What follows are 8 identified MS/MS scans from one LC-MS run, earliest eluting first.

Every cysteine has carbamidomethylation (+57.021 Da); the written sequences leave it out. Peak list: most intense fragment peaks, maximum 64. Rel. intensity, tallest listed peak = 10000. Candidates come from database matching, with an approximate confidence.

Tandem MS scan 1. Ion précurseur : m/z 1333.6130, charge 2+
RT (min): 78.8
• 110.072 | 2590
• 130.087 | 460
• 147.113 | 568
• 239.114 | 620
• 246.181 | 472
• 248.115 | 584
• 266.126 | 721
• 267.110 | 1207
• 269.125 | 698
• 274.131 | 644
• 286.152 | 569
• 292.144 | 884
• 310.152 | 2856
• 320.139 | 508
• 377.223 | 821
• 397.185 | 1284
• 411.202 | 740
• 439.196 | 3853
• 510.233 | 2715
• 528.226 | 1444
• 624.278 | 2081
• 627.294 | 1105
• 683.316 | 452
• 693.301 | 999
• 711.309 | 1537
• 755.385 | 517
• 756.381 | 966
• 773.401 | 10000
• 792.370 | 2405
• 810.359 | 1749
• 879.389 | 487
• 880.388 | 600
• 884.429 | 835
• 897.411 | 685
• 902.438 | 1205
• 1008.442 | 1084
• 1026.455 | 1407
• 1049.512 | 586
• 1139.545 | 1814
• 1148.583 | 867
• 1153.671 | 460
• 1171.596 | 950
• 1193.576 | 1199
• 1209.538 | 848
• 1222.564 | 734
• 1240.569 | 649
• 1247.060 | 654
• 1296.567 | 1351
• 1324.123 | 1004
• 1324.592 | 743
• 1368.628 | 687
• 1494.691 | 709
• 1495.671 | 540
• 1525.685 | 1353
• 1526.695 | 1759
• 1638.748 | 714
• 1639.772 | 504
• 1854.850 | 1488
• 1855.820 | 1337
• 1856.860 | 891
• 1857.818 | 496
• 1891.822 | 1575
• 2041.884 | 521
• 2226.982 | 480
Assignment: ATHEANSVSEITQSCFEPGNQMVK at M+2
Reliability: 0.99
Alternative assignments: nothing close
Modifications: only the fixed ones
Elemental formula: C110H174N32O41S2
Monoisotopic mass: 2663.1956 Da
Matched peaks:
y1: 147.11
y2: 246.18
y3: 377.22
y7: 773.40
y8: 902.44
y9: 1049.51
y10: 1209.54
y11: 1296.57
y13: 1525.69
y14: 1638.75
y16: 1854.85
b3: 310.15
b4: 439.20
b5: 510.23
b6: 624.28
b7: 711.31
b9: 897.41
b10: 1026.46
b11: 1139.55
b12: 1240.57
b13: 1368.63
b17: 1891.82
y1-NH3: 130.09
y7-NH3: 756.38
y8-H2O: 884.43
b3-H2O: 292.14
b7-H2O: 693.30
b8-H2O: 792.37
b9-H2O: 879.39
b9-NH3: 880.39
b10-H2O: 1008.44
b12-H2O: 1222.56
a4: 411.20
a7: 683.32
int(TH): 239.11
int(HE): 267.11
int(PGN): 269.13
int(PGNQ): 397.19
int(PGNQM): 528.23
int(PGNQMV): 627.29
immonium H: 110.07
y13 isotope: 1526.70

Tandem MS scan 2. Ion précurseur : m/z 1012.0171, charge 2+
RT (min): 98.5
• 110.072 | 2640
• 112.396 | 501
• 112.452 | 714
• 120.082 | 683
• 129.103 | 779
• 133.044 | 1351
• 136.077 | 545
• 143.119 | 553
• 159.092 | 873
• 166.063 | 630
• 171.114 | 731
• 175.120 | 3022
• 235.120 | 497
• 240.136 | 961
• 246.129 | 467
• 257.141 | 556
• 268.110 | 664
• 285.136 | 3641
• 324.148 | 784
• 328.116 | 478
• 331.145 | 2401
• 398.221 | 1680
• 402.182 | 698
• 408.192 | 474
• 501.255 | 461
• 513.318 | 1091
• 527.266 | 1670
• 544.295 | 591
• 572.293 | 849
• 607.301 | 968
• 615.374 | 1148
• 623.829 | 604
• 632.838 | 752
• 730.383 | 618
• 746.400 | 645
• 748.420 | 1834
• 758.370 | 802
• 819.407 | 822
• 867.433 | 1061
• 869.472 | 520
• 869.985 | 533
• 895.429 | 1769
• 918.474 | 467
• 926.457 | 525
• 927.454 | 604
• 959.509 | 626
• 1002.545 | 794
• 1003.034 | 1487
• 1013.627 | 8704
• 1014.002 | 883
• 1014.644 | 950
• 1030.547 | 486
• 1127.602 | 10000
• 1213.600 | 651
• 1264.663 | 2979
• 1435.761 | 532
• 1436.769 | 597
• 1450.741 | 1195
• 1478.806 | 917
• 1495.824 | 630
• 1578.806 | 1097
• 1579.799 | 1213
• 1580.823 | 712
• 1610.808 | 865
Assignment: VACIGAWHPANVNWTVAR at M+1
Reliability: 0.99
Alternative assignments: nothing close
Modifications: only the fixed ones
Elemental formula: C91H136N28O23S
Monoisotopic mass: 2021.0054 Da
Matched peaks:
y1: 175.12
y6: 746.40
y8: 959.51
y9: 1030.55
y10: 1127.60
y11: 1264.66
y11²⁺: 632.84
y12: 1450.74
y14: 1578.81
y16²⁺: 926.46
b2: 171.11
b3: 331.15
b5: 501.26
b6: 572.29
b7: 758.37
b8: 895.43
y11-H2O²⁺: 623.83
a2: 143.12
a6: 544.30
a8: 867.43
int(HP): 235.12
int(WH): 324.15
int(NWT): 402.18
immonium H: 110.07
immonium C(cam): 133.04
immonium W: 159.09
y14 isotope: 1579.80

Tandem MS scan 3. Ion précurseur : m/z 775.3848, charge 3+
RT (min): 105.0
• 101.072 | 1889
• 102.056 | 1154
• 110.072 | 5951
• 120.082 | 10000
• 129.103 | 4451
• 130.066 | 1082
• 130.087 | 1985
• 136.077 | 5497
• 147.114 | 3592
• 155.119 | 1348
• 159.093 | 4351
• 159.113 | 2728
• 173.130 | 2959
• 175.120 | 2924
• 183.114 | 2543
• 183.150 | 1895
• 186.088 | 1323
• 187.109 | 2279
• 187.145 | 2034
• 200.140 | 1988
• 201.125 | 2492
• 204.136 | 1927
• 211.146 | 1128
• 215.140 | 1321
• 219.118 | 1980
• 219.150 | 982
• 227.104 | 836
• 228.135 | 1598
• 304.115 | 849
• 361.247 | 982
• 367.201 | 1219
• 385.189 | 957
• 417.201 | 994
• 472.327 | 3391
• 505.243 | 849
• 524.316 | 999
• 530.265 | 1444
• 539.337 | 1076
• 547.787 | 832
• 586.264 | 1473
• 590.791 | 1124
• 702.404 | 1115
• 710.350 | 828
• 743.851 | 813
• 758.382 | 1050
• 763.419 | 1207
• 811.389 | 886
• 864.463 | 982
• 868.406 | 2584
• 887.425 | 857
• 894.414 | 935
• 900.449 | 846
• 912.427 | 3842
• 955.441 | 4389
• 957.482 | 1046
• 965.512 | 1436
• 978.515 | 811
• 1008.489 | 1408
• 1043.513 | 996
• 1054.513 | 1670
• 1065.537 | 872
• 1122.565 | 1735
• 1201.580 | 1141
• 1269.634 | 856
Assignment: SVDFHPTQPLFVSGGDDYTIK at M+1
Reliability: 0.99
Alternative assignments: nothing close
Modifications: none
Elemental formula: C106H155N25O34
Monoisotopic mass: 2322.1168 Da
Matched peaks:
y1: 147.11
y3: 361.25
y4: 524.32
y7: 811.39
y8: 868.41
y9: 955.44
y10: 1054.51
y11: 1201.58
b2: 187.11
b5: 586.26
b8: 912.43
b9²⁺: 505.24
b10: 1122.57
b11: 1269.63
y1-H2O: 129.10
y1-NH3: 130.09
b8-H2O: 894.41
a2: 159.11
int(PL-CO): 183.15
int(TI-CO): 187.15
int(PL): 211.15
int(TI): 215.14
immonium Q: 101.07
immonium H: 110.07
immonium F: 120.08
immonium Y: 136.08

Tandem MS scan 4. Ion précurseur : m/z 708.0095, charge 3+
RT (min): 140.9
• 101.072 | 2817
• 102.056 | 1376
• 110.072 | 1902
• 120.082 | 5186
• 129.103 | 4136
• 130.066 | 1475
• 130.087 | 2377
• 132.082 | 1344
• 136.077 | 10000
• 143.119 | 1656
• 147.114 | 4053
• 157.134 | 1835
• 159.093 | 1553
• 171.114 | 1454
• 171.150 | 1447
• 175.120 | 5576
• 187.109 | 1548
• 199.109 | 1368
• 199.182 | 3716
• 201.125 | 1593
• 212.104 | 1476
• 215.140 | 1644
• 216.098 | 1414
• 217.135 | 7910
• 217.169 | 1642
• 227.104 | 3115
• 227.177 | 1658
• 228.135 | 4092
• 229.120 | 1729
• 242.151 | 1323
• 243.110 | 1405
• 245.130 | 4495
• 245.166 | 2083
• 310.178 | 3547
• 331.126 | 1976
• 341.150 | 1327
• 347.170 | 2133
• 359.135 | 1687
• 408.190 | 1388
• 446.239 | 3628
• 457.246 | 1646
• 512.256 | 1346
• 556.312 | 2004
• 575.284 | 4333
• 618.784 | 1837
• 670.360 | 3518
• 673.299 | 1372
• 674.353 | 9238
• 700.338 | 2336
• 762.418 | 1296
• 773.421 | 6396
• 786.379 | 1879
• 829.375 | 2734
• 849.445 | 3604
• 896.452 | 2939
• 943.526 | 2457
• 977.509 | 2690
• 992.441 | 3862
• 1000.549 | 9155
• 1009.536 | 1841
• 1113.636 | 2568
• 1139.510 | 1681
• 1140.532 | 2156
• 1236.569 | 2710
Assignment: VSQDWGLVPFYETSAMYK at M+1
Reliability: 0.99
Alternative assignments: nothing close
Modifications: none
Elemental formula: C99H141N21O29S
Monoisotopic mass: 2119.9925 Da
Matched peaks:
y1: 147.11
y2: 310.18
y4: 512.26
y6: 700.34
y7: 829.38
y8: 992.44
y9: 1139.51
y10: 1236.57
y10²⁺: 618.78
b2: 187.11
b6: 673.30
b7: 786.38
y1-H2O: 129.10
y1-NH3: 130.09
int(SQD): 331.13
int(DWG): 359.14
immonium Q: 101.07
immonium E: 102.06
immonium F: 120.08
immonium Y: 136.08
immonium W: 159.09

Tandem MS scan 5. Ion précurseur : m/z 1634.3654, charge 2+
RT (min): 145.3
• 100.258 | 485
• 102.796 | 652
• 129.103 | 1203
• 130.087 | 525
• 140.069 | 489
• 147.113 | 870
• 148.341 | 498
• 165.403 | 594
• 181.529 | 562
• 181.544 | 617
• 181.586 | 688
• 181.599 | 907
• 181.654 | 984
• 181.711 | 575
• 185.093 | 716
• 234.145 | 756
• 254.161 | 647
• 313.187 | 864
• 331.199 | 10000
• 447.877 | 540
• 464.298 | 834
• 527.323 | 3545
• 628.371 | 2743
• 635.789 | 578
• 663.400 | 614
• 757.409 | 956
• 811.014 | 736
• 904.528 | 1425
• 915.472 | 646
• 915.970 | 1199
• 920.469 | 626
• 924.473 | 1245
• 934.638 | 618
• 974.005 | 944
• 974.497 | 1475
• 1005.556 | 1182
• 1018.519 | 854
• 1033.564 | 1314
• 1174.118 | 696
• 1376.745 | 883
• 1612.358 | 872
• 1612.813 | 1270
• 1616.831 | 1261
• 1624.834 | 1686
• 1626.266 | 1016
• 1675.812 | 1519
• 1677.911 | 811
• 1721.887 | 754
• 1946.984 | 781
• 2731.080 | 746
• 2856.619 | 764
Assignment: RPPLPTLETPNWSADTAVSSILYETPVPSK at M+1
Reliability: 0.98
Alternative assignments: nothing close
Modifications: none
Elemental formula: C148H232N36O47
Monoisotopic mass: 3265.6871 Da
Matched peaks:
y1: 147.11
y2: 234.15
y3: 331.20
y5: 527.32
y6: 628.37
y7: 757.41
y8: 920.47
y9: 1033.56
b2: 254.16
b4: 464.30
b8: 904.53
b9: 1005.56
b15: 1675.81
b17²⁺: 924.47
b18: 1946.98
b18²⁺: 974.01
b22²⁺: 1174.12
y1-H2O: 129.10
y1-NH3: 130.09
y3-H2O: 313.19
b17-H2O²⁺: 915.47
b17-NH3²⁺: 915.97
p-H2O²⁺: 1624.83
int(PS): 185.09

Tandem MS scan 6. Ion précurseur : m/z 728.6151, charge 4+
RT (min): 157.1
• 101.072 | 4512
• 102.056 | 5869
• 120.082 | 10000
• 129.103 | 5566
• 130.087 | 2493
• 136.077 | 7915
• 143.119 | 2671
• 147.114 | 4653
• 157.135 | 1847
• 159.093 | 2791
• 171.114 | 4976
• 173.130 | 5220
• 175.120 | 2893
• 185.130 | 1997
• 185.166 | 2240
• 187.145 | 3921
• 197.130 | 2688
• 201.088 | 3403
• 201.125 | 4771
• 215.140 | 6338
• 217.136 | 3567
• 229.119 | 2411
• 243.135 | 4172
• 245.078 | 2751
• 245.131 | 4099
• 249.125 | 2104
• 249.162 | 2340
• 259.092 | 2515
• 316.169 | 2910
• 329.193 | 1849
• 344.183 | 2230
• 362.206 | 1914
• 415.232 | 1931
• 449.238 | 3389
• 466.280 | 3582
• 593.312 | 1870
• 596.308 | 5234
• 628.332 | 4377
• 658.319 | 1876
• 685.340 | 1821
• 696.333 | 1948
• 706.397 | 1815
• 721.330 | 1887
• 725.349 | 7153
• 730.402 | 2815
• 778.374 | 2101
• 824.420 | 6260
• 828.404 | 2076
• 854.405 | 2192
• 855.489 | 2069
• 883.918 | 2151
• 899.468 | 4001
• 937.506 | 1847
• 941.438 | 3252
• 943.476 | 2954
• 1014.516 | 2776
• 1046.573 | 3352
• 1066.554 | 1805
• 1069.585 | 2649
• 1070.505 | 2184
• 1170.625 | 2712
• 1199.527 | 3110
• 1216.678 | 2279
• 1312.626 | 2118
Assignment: DKIEAALSDALQTLEIEESSADDYRK at M+1
Reliability: 0.90
Alternative assignments: nothing close
Modifications: none
Elemental formula: C123H200N32O49
Monoisotopic mass: 2909.4142 Da
Matched peaks:
y1: 147.11
y3: 466.28
y5: 696.33
y7: 854.41
y8: 941.44
y10: 1199.53
y11: 1312.63
y12²⁺: 721.33
y14²⁺: 828.40
b6: 628.33
b9: 943.48
b10: 1014.52
y1-H2O: 129.10
y1-NH3: 130.09
y15-NH3²⁺: 883.92
b7-H2O²⁺: 362.21
int(TLE): 344.18
immonium Q: 101.07
immonium E: 102.06
immonium Y: 136.08

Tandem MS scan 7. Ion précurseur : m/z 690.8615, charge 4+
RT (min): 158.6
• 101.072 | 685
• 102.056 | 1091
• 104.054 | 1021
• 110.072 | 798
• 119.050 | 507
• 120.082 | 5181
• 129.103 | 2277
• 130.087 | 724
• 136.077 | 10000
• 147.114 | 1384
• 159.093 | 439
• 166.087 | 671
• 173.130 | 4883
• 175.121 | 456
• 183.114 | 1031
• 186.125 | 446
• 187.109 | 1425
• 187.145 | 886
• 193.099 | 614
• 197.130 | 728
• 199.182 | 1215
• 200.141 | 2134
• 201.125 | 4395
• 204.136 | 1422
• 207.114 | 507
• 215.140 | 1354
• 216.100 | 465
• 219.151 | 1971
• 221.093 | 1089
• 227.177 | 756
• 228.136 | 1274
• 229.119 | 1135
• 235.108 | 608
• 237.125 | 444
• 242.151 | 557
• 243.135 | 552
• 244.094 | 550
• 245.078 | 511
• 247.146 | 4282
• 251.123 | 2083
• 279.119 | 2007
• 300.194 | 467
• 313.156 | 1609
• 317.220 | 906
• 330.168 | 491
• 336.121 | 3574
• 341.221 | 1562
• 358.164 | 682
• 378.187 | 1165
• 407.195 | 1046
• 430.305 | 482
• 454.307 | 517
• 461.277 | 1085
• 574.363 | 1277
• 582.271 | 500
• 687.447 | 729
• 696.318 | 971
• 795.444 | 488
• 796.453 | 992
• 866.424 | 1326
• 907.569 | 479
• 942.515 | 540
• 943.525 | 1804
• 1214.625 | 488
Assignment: SIVTLDVKPWDDETDLDELLTNVK at M+2
Reliability: 0.90
Alternative assignments: nothing close
Modifications: none
Elemental formula: C122H196N28O44
Monoisotopic mass: 2757.3960 Da
Matched peaks:
y1: 147.11
y4: 461.28
y5: 574.36
y6: 687.45
b2: 201.13
b3: 300.19
y1-H2O: 129.10
y1-NH3: 130.09
b2-H2O: 183.11
a2: 173.13
immonium E: 102.06
immonium W: 159.09

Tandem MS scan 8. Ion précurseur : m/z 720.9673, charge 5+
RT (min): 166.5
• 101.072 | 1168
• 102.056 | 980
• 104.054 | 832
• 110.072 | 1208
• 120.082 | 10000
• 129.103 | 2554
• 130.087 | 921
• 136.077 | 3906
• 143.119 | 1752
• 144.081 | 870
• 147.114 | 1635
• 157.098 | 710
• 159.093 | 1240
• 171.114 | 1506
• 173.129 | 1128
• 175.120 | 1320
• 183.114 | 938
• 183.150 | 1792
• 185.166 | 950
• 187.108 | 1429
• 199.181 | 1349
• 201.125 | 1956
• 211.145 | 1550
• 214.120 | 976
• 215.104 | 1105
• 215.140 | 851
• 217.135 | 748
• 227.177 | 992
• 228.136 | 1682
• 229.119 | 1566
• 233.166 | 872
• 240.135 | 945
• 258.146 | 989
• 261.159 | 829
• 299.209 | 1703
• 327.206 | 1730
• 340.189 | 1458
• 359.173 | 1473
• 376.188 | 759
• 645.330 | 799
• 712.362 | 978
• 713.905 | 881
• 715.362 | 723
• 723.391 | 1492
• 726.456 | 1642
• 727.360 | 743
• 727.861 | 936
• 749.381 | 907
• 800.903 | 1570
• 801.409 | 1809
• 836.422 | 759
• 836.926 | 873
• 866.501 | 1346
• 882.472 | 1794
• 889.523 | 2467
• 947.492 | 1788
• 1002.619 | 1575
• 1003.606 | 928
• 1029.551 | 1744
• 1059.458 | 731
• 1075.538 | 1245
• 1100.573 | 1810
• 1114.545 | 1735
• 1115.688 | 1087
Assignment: LDAGMRPGSTQPLEFLDVAGGTGDIAFGLLDHAEK at M+2
Reliability: 0.90
Alternative assignments: nothing close
Modifications: none
Elemental formula: C158H248N42O52S
Monoisotopic mass: 3597.7773 Da
Matched peaks:
y1: 147.11
y6: 712.36
y8: 882.47
y9: 1029.55
y10: 1100.57
y17²⁺: 836.42
b2: 229.12
b11: 1114.55
b14²⁺: 727.36
b15²⁺: 800.90
y1-H2O: 129.10
y1-NH3: 130.09
y2-H2O: 258.15
a2: 201.13
int(VAG): 228.14
int(PLE): 340.19
int(FLD): 376.19
immonium Q: 101.07
immonium E: 102.06
immonium M: 104.05
immonium H: 110.07
immonium F: 120.08
b14²⁺ isotope: 727.86
b15²⁺ isotope: 801.41
y17²⁺ isotope: 836.93

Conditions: Sample from Candida albicans. The sample: material: isolated mitochondria; extract: FASP trypsin digest. The protease here was trypsin. Mass spectrometer: LTQ Orbitrap Elite. Fragmentation method: HCD.